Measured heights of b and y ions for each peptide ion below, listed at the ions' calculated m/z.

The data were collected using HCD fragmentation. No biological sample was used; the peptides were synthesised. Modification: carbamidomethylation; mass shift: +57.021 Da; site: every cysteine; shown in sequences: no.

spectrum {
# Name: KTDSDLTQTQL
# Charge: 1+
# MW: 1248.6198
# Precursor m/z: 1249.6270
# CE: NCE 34
[230.15, 70] (b2),
[260.16, 110] (y2),
[345.18, 220] (b3),
[361.21, 150] (y3),
[432.21, 150] (b4),
[489.27, 80] (y4),
[547.24, 1000] (b5),
[590.31, 60] (y5),
[660.32, 970] (b6),
[703.40, 40] (y6),
[761.37, 870] (b7),
[889.43, 780] (b8),
[990.47, 470] (b9),
[1118.53, 360] (b10)
}

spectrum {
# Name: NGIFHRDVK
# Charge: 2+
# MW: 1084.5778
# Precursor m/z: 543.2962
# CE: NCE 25
[147.11, 190] (y1),
[172.07, 200] (b2),
[246.18, 980] (y2),
[285.16, 380] (b3),
[361.21, 30] (y3),
[401.22, 170] (y6++),
[420.71, 90] (b7++),
[432.22, 40] (b4),
[457.76, 120] (y7++),
[470.24, 290] (b8++),
[486.27, 160] (y8++),
[517.31, 90] (y4),
[569.28, 50] (b5),
[654.37, 230] (y5),
[725.38, 30] (b6),
[801.44, 640] (y6),
[840.41, 1000] (b7),
[914.52, 30] (y7),
[939.48, 170] (b8)
}

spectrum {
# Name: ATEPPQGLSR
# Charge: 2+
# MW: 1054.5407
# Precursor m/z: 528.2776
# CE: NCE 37
[173.09, 110] (b2),
[175.12, 70] (y1),
[262.15, 70] (y2),
[329.19, 630] (y6++),
[375.24, 20] (y3),
[377.71, 950] (y7++),
[432.26, 250] (y4),
[560.32, 200] (y5),
[657.37, 800] (y6),
[754.42, 1000] (y7),
[883.46, 90] (y8)
}

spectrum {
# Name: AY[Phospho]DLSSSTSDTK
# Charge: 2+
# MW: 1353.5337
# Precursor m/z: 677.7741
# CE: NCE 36
[147.11, 50] (y1),
[248.16, 240] (y2),
[315.07, 370] (b2),
[363.19, 70] (y3),
[430.10, 1000] (b3),
[450.22, 120] (y4),
[543.19, 30] (b4),
[551.27, 90] (y5),
[630.22, 30] (b5),
[638.30, 130] (y6),
[725.33, 230] (y7),
[812.36, 430] (y8),
[925.45, 120] (y9),
[1040.47, 160] (y10),
[1283.50, 20] (y11)
}

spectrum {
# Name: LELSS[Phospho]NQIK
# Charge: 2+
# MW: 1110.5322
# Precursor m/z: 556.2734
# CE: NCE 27
[147.11, 130] (y1),
[243.13, 1000] (b2),
[260.20, 40] (y2),
[356.22, 90] (b3),
[435.21, 200] (y7++),
[499.73, 30] (y8++),
[502.30, 70] (y4),
[669.30, 100] (y5),
[756.33, 240] (y6),
[869.41, 680] (y7),
[998.46, 90] (y8)
}

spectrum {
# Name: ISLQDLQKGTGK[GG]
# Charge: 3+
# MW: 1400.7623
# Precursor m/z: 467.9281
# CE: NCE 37
[201.12, 1000] (b2),
[261.16, 450] (y1),
[318.18, 240] (y2),
[419.22, 190] (y3),
[476.25, 150] (y4),
[557.29, 100] (b5),
[601.33, 100] (y10++),
[604.34, 370] (y5),
[732.40, 120] (y6),
[845.48, 150] (y7),
[960.51, 320] (y8),
[1088.57, 100] (y9)
}

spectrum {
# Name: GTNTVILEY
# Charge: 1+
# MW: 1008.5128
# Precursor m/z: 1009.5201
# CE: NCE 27
[273.12, 113] (b3),
[311.12, 170] (y2),
[374.17, 604] (b4),
[424.21, 132] (y3),
[473.24, 1000] (b5),
[537.29, 170] (y4),
[586.32, 792] (b6),
[699.40, 302] (b7),
[828.45, 189] (b8)
}

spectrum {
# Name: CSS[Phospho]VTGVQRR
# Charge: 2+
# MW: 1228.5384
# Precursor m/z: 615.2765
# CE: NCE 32
[175.12, 640] (y1),
[248.07, 150] (b2),
[308.19, 190] (y5++),
[358.71, 650] (y6++),
[408.25, 1000] (y7++),
[415.07, 80] (b3),
[459.28, 200] (y3),
[491.75, 150] (y8++),
[535.26, 100] (y9++),
[716.42, 260] (y6)
}

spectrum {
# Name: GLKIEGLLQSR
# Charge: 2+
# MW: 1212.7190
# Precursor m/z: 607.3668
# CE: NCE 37
[171.11, 40] (b2),
[175.12, 90] (y1),
[262.15, 50] (y2),
[299.21, 60] (b3),
[390.21, 60] (y3),
[412.29, 210] (b4),
[503.29, 110] (y4),
[522.31, 130] (y9++),
[541.33, 50] (b5),
[598.36, 20] (b6),
[616.38, 60] (y5),
[673.40, 590] (y6),
[802.44, 1000] (y7),
[915.53, 770] (y8),
[1043.62, 90] (y9)
}

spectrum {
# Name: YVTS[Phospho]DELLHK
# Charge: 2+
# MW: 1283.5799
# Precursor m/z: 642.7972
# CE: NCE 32
[147.11, 240] (y1),
[263.14, 1000] (b2),
[284.17, 910] (y2),
[364.19, 100] (b3),
[397.26, 310] (y3),
[510.34, 190] (y4),
[511.73, 40] (y8++),
[561.27, 100] (y9++),
[639.38, 250] (y5),
[646.21, 30] (b5),
[754.41, 180] (y6),
[775.25, 30] (b6),
[921.41, 170] (y7),
[1022.46, 280] (y8),
[1121.52, 50] (y9)
}

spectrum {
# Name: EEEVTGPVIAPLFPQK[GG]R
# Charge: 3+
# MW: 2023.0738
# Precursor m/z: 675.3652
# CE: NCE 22
[175.12, 10] (y1),
[259.09, 90] (b2),
[321.69, 50] (y4++),
[388.14, 110] (b3),
[395.22, 30] (y5++),
[487.20, 60] (b4),
[500.29, 260] (y7++),
[535.81, 110] (y8++),
[588.25, 40] (b5),
[592.35, 50] (y9++),
[642.37, 250] (y4),
[645.27, 20] (b6),
[690.41, 260] (y11++),
[718.92, 620] (y12++),
[769.45, 1000] (y13++),
[789.44, 90] (y5),
[818.98, 190] (y14++),
[841.39, 70] (b8),
[883.50, 180] (y15++),
[902.52, 20] (y6),
[954.48, 40] (b9),
[999.57, 470] (y7),
[1025.52, 60] (b10),
[1070.61, 150] (y8),
[1183.69, 30] (y9),
[1235.65, 10] (b12)
}

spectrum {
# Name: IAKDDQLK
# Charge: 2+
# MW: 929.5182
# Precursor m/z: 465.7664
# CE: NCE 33
[147.11, 680] (y1),
[185.13, 170] (b2),
[260.20, 220] (y2),
[373.71, 430] (y6++),
[388.26, 150] (y3),
[409.22, 580] (y7++),
[428.25, 80] (b4),
[503.28, 280] (y4),
[543.28, 50] (b5),
[618.31, 970] (y5),
[671.34, 290] (b6),
[746.40, 800] (y6),
[784.42, 70] (b7),
[817.44, 1000] (y7)
}